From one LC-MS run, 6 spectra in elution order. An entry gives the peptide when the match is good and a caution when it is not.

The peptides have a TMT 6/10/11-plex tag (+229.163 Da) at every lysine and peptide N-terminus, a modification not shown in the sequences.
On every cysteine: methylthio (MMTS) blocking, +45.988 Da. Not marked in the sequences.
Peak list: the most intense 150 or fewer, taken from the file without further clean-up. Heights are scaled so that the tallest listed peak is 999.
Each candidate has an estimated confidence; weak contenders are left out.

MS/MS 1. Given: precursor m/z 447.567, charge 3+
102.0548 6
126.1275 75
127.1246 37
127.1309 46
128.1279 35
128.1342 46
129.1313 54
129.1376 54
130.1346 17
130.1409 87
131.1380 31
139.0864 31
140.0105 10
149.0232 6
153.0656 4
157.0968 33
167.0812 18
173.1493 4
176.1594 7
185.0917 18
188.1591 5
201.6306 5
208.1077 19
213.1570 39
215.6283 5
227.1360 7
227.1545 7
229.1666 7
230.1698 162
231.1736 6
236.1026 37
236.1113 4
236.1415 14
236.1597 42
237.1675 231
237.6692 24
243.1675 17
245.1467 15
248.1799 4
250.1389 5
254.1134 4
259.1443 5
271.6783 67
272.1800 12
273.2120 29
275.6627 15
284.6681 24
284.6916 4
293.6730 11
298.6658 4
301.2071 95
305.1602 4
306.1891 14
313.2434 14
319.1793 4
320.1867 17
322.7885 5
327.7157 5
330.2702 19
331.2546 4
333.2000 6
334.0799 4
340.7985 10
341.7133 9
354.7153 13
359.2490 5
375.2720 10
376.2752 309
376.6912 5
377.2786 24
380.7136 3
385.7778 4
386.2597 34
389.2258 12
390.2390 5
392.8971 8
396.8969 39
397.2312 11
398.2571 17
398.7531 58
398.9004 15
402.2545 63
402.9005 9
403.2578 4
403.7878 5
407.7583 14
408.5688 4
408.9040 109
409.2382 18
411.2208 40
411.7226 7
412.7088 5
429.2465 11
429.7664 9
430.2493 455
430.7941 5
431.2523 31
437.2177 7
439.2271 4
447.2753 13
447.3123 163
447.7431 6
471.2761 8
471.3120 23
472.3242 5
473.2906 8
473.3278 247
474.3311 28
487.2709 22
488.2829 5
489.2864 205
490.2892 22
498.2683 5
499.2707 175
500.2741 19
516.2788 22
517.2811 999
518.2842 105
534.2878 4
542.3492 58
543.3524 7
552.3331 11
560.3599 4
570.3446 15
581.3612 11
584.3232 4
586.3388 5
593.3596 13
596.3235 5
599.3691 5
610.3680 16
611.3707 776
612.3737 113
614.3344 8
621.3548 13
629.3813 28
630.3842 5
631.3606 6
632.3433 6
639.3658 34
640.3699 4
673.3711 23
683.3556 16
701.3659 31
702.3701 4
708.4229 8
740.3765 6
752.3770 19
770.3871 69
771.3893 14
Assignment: AESPSS[Phospho]PK (99%)
Mods: phosphorylation on S6
Intensity explained: 64%
Protein: Nascent polypeptide-associated complex subunit alpha, muscle-specific form (Naca, P70670)
Annotated peaks:
102.0548: imm E
126.1275: tag reporter
127.1246: tag reporter
127.1309: tag reporter
128.1279: tag reporter
128.1342: tag reporter
129.1313: tag reporter
129.1376: tag reporter
130.1346: tag reporter
130.1409: tag reporter
131.1380: tag reporter
157.0968: internal SP-CO
167.0812: internal SP-H2O
185.0917: internal SP
230.1698: tag ion
231.1736: tag ion iso1
237.1675: y2^2+
237.6692: y2^2+ iso1
271.6783: y3-H3PO4^2+
272.1800: y3-H3PO4^2+ iso1
273.2120: a1
301.2071: b1
359.2490: y1-NH3
376.2752: y1
377.2786: y1 iso1
402.2545: a2
403.2578: a2 iso1
412.7088: y5^2+
430.2493: b2
431.2523: b2 iso1
473.3278: y2
474.3311: y2 iso1
489.2864: a3
490.2892: a3 iso1
499.2707: b3-H2O
500.2741: b3-H2O iso1
517.2811: b3
518.2842: b3 iso1
542.3492: y3-H3PO4
543.3524: y3-H3PO4 iso1
586.3388: a4
596.3235: b4-H2O
614.3344: b4
629.3813: y4-H3PO4
630.3842: y4-H3PO4 iso1
673.3711: a5
683.3556: b5-H2O
701.3659: b5
702.3701: b5 iso1
770.3871: b6-H3PO4
771.3893: b6-H3PO4 iso1

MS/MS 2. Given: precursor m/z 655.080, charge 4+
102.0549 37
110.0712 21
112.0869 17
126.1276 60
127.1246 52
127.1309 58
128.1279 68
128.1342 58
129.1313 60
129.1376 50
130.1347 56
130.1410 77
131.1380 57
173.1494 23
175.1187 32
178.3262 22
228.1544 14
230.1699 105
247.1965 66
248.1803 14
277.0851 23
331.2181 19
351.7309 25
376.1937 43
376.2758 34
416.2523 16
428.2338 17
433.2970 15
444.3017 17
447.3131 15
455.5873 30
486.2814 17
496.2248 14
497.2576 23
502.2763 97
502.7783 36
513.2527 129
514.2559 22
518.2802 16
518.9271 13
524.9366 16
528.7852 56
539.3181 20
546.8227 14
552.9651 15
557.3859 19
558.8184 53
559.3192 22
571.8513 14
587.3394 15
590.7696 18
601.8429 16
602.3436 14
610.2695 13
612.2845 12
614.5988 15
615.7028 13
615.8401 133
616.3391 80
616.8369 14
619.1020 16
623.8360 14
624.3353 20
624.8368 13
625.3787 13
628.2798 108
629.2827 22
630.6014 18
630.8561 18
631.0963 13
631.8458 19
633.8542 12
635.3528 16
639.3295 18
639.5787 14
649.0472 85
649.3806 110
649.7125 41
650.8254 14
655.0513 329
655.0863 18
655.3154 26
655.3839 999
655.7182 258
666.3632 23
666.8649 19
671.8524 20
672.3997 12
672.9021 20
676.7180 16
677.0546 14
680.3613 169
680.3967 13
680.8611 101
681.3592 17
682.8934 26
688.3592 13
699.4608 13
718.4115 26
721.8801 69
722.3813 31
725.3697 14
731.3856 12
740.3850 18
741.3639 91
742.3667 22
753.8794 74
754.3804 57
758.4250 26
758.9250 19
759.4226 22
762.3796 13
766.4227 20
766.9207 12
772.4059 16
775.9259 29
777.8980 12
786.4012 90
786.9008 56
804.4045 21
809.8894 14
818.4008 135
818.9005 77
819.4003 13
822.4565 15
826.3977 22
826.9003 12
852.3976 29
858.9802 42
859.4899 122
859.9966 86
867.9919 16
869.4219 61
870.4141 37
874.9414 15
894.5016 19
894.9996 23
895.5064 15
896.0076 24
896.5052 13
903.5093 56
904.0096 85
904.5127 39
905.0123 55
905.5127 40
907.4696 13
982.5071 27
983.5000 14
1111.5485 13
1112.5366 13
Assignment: KMEGDLNEMEIQLN[Deamidated]HSNR (99%)
Mods: deamidation on N14
Intensity explained: 22%
Annotated peaks:
102.0549: imm E
110.0712: imm H
112.0869: imm R-NH3
126.1276: tag reporter
127.1246: tag reporter
127.1309: tag reporter
128.1279: tag reporter
128.1342: tag reporter
129.1313: tag reporter
129.1376: tag reporter
130.1347: tag reporter
130.1410: tag reporter
131.1380: tag reporter
175.1187: y1
230.1699: tag ion
376.1937: y3
496.2248: y4-NH3
513.2527: y4
514.2559: y4 iso1
610.2695: y5-H2O
628.2798: y5
629.2827: y5 iso1
650.8254: precursor-NH3^4+
655.0863: precursor^4+
741.3639: y6
742.3667: y6 iso1
809.8894: b10-NH3^2+
852.3976: y7-NH3
869.4219: y7
982.5071: y8
1111.5485: y9

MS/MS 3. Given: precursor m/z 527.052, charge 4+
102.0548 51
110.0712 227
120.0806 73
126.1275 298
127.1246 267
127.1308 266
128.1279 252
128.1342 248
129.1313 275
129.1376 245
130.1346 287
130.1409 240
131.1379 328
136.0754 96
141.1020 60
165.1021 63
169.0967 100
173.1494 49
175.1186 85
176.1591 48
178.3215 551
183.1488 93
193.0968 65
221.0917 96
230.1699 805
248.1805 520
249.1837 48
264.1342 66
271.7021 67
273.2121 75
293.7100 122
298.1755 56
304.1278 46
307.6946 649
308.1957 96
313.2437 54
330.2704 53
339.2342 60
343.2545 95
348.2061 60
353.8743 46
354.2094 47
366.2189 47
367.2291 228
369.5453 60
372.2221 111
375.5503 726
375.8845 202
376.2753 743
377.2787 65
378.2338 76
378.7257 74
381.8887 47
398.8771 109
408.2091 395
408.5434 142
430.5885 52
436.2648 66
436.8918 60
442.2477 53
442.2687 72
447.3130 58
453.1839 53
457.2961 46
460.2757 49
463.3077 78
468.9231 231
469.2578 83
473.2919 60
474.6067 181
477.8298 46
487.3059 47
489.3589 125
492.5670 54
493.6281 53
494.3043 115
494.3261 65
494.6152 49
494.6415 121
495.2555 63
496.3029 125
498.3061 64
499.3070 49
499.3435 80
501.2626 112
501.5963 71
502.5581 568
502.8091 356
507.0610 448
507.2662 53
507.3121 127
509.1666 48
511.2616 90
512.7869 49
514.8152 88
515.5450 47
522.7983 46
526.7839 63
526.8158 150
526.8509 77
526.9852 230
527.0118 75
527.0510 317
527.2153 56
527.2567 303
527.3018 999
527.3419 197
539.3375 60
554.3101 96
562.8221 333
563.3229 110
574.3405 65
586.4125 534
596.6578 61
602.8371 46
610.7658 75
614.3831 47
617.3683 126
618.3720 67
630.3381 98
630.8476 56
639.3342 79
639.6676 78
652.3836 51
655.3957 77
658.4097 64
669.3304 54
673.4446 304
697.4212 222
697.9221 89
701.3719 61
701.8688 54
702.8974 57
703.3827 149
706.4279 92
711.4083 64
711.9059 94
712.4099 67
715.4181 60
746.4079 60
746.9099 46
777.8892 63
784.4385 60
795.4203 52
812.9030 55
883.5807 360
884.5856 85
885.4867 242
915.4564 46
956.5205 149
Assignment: RLN[Deamidated]SS[Phospho]PRTPISPLK (50%)
Annotated peaks:
126.1275: tag reporter
127.1246: tag reporter
127.1308: tag reporter
128.1279: tag reporter
128.1342: tag reporter
129.1313: tag reporter
129.1376: tag reporter
130.1346: tag reporter
130.1409: tag reporter
131.1379: tag reporter
230.1699: tag ion
293.7100: y3^2+
298.1755: internal PIS
307.6946: b3^2+
308.1957: b3^2+ iso1
376.2753: y1
377.2787: y1 iso1
408.2091: b8^3+
408.5434: b8^3+ iso1
489.3589: y2
502.5581: precursor-H3PO4^4+
502.8091: precursor-H3PO4^4+ iso1
507.2662: b11^3+
522.7983: precursor-NH3^4+
527.0510: precursor^4+
562.8221: b8-H3PO4^2+
563.3229: b8-H3PO4^2+ iso1
586.4125: y3
614.3831: b3
673.4446: y4
697.4212: y11-H3PO4^2+
697.9221: y11-H3PO4^2+ iso1
702.8974: y10^2+
711.4083: b11-H3PO4^2+
711.9059: b11-H3PO4^2+ iso1
712.4099: b11-H3PO4^2+ iso2
746.4079: y11^2+
746.9099: y11^2+ iso1
883.5807: y6
884.5856: y6 iso1

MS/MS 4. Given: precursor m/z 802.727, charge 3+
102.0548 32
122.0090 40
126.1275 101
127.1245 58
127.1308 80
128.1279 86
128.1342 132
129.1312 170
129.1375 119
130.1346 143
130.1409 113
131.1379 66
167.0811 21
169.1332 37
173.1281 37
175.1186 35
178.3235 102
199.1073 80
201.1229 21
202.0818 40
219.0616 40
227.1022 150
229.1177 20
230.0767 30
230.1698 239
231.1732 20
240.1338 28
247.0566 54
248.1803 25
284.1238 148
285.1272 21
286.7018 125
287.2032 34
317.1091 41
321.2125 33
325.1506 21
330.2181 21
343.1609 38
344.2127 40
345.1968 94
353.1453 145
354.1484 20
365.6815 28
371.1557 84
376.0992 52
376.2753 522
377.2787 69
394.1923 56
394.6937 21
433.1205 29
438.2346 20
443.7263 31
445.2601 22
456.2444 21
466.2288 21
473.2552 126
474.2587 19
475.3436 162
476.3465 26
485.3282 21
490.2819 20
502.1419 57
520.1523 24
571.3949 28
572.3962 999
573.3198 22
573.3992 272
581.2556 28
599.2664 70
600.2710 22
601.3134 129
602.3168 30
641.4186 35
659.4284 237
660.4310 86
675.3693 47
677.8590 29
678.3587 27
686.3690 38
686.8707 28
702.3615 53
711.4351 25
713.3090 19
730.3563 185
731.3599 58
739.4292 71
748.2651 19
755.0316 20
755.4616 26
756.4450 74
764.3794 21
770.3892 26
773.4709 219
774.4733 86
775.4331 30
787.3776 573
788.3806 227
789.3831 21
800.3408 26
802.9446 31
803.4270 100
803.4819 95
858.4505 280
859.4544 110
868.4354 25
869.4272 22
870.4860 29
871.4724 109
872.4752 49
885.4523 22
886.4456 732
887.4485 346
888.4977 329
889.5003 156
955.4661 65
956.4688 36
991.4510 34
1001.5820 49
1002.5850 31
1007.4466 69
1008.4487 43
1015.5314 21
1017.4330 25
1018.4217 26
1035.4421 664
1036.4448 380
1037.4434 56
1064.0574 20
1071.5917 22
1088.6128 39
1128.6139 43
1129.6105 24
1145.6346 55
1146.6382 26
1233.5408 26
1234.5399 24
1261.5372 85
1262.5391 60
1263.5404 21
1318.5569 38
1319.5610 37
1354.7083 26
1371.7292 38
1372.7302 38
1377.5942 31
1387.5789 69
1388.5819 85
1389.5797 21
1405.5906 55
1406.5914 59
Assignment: N[Deamidated]QQEGVCPEGSIDNSPVK (60%); NQ[Deamidated]QEGVCPEGSIDNSPVK (40%)
Protein: Serotransferrin (Tf, Q921I1)
Annotated peaks for the first candidate:
102.0548: imm E
126.1275: tag reporter
127.1245: tag reporter
127.1308: tag reporter
128.1279: tag reporter
128.1342: tag reporter
129.1312: tag reporter
129.1375: tag reporter
130.1346: tag reporter
130.1409: tag reporter
131.1379: tag reporter
173.1281: internal SI-CO
199.1073: internal PE-CO
201.1229: internal SI
202.0818: internal NS
219.0616: internal CP-CO
227.1022: internal PE
229.1177: internal ID
230.0767: internal DN
230.1698: tag ion
231.1732: tag ion iso1
247.0566: internal CP
284.1238: internal PEG
285.1272: internal PEG iso1
286.7018: y3^2+
287.2032: y3^2+ iso1
317.1091: internal DNS
321.2125: y4-H2O^2+
330.2181: y4^2+
343.1609: internal IDN
345.1968: b1
371.1557: internal PEGS
376.0992: internal CPE
376.2753: y1
377.2787: y1 iso1
433.1205: internal CPEG
445.2601: a2
473.2552: b2
474.2587: b2 iso1
475.3436: y2
476.3465: y2 iso1
572.3962: y3
573.3198: y9^2+
573.3992: y3 iso1
599.2664: internal PEGSID
600.2710: internal PEGSID iso1
601.3134: b3
602.3168: b3 iso1
641.4186: y4-H2O
659.4284: y4
660.4310: y4 iso1
677.8590: y11-NH3^2+
678.3587: y11-NH3^2+ iso1
686.3690: y11^2+
686.8707: y11^2+ iso1
702.3615: a4
730.3563: b4
731.3599: b4 iso1
755.4616: y5-H2O
756.4450: y5-NH3
773.4709: y5
774.4733: y5 iso1
787.3776: b5
788.3806: b5 iso1
789.3831: b5 iso2
858.4505: a6
859.4544: a6 iso1
868.4354: b6-H2O
869.4272: b6-NH3
870.4860: y6-H2O
871.4724: y6-NH3
872.4752: y6-NH3 iso1
886.4456: b6
887.4485: b6 iso1
888.4977: y6
889.5003: y6 iso1
1001.5820: y7
1002.5850: y7 iso1
1007.4466: a7
1008.4487: a7 iso1
1017.4330: b7-H2O
1018.4217: b7-NH3
1035.4421: b7
1036.4448: b7 iso1
1037.4434: b7 iso2
1071.5917: y8-NH3
1088.6128: y8
1128.6139: y9-NH3
1129.6105: y9-NH3 iso1
1145.6346: y9
1146.6382: y9 iso1
1233.5408: a9
1234.5399: a9 iso1
1261.5372: b9
1262.5391: b9 iso1
1263.5404: b9 iso2
1318.5569: b10
1319.5610: b10 iso1
1354.7083: y11-NH3
1371.7292: y11
1372.7302: y11 iso1
1377.5942: a11
1387.5789: b11-H2O
1388.5819: b11-H2O iso1
1389.5797: b11-H2O iso2
1405.5906: b11
1406.5914: b11 iso1

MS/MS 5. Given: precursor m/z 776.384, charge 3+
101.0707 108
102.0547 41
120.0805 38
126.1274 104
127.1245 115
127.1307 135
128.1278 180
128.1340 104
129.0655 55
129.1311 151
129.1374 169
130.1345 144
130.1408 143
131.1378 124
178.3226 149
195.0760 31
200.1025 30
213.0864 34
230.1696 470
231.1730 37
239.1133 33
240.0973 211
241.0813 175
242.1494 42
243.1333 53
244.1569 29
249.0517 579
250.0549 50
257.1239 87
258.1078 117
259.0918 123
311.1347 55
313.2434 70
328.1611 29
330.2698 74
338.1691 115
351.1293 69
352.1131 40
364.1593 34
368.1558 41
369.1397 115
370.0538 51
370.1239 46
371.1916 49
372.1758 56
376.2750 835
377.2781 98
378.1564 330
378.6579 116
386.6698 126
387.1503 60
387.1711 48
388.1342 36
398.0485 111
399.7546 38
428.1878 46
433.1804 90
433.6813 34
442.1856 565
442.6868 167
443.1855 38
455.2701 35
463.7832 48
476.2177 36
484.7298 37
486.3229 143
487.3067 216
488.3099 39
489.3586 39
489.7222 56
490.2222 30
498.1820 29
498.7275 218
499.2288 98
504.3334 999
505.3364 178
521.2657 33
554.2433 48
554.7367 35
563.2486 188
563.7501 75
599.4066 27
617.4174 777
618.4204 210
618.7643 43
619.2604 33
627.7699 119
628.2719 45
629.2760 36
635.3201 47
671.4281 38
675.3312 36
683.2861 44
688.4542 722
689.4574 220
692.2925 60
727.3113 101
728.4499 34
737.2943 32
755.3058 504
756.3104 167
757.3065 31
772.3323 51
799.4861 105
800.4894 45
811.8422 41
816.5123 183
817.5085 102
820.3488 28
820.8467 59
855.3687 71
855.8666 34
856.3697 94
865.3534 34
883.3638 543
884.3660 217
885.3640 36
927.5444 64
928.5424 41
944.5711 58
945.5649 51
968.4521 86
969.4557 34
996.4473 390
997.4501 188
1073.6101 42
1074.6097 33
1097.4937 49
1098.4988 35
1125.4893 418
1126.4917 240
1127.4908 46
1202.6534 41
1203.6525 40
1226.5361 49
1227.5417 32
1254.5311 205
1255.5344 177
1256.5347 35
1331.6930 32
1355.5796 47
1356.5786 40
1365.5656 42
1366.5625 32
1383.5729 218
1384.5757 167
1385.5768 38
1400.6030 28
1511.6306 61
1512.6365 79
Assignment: unassigned

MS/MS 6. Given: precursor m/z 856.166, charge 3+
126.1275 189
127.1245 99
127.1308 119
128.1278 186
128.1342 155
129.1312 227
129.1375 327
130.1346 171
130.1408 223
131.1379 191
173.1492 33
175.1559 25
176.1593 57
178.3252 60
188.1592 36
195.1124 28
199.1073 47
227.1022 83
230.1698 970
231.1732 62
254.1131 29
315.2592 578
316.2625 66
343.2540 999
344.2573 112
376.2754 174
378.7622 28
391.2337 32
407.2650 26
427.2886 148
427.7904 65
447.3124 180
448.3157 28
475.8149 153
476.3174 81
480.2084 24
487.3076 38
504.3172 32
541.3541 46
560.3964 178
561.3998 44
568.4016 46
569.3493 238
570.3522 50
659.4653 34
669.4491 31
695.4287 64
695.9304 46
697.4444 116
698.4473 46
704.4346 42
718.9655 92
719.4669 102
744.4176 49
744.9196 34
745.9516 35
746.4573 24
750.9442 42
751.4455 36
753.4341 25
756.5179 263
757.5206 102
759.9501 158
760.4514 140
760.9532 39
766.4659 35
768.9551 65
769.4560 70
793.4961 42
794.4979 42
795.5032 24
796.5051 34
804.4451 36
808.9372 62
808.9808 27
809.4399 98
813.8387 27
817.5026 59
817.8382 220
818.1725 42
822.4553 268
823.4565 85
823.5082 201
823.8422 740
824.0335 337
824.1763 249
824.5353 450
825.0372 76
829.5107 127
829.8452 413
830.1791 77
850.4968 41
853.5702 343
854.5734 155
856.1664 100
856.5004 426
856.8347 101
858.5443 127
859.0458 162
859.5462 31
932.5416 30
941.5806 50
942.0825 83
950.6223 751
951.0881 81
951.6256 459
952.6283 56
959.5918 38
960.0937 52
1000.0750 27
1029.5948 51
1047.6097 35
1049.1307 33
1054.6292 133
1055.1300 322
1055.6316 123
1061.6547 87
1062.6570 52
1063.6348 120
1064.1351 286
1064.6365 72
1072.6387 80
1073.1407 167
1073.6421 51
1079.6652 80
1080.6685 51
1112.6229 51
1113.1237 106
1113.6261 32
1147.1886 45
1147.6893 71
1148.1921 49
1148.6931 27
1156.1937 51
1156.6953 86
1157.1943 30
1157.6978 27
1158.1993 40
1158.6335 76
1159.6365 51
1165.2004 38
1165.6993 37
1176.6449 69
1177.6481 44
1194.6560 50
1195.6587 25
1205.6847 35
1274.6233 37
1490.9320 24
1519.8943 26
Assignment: IPEPSS[Phospho]PIKEPPPVLAK (99%)
Mods: phosphorylation on S6
Intensity explained: 69%
Protein: Myopalladin (Mypn, Q5DTJ9)
Annotated peaks:
126.1275: tag reporter
127.1245: tag reporter
127.1308: tag reporter
128.1278: tag reporter
128.1342: tag reporter
129.1312: tag reporter
129.1375: tag reporter
130.1346: tag reporter
130.1408: tag reporter
131.1379: tag reporter
195.1124: internal PP
199.1073: internal PE-CO
227.1022: internal PE
230.1698: tag ion
231.1732: tag ion iso1
315.2592: a1
316.2625: a1 iso1
343.2540: b1
344.2573: b1 iso1
376.2754: y1
378.7622: y5^2+
391.2337: internal PPPV
407.2650: internal PPVL
427.2886: y6^2+
427.7904: y6^2+ iso1
447.3124: y2
448.3157: y2 iso1
475.8149: y7^2+
476.3174: y7^2+ iso1
487.3076: internal KE
504.3172: internal PPPVL
541.3541: a3
560.3964: y3
561.3998: y3 iso1
568.4016: internal PIK
569.3493: b3
570.3522: b3 iso1
659.4653: y4
695.4287: b9-H3PO4^2+
695.9304: b9-H3PO4^2+ iso1
697.4444: internal PIKE
698.4473: internal PIKE iso1
718.9655: y9^2+
719.4669: y9^2+ iso1
744.4176: b9^2+
744.9196: b9^2+ iso1
753.4341: b5
756.5179: y5
757.5206: y5 iso1
759.9501: b10-H3PO4^2+
760.4514: b10-H3PO4^2+ iso1
760.9532: b10-H3PO4^2+ iso2
794.4979: internal PIKEP
795.5032: internal PIKEP iso1
808.9372: b10^2+
809.4399: b10^2+ iso1
822.4553: b6-H3PO4
823.4565: b6-H3PO4 iso1
823.5082: precursor-H3PO4^3+
824.0335: y11^2+
824.5353: y11^2+ iso1
825.0372: y11^2+ iso2
850.4968: precursor-NH3^3+
853.5702: y6
854.5734: y6 iso1
856.1664: precursor^3+
858.5443: y12-H3PO4^2+
859.0458: y12-H3PO4^2+ iso1
859.5462: y12-H3PO4^2+ iso2
950.6223: y7
951.6256: y7 iso1
952.6283: y7 iso2
1061.6547: y8-H2O
1062.6570: y8-H2O iso1
1063.6348: y16-H3PO4^2+
1064.1351: y16-H3PO4^2+ iso1
1064.6365: y16-H3PO4^2+ iso2
1079.6652: y8
1080.6685: y8 iso1
1112.6229: y16^2+
1113.1237: y16^2+ iso1
1113.6261: y16^2+ iso2

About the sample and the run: Sample origin: Mus musculus. Experimental condition: strain: C57BL/6J; material: quadriceps muscle; extract: TiO2 phosphopeptide enrichment (acetyl-lysine flow-through); sex: female; mixed groups: young, aged, aged + Corylin, pooled reference. The proteins were cleaved with trypsin. Data were collected on Orbitrap Fusion Lumos.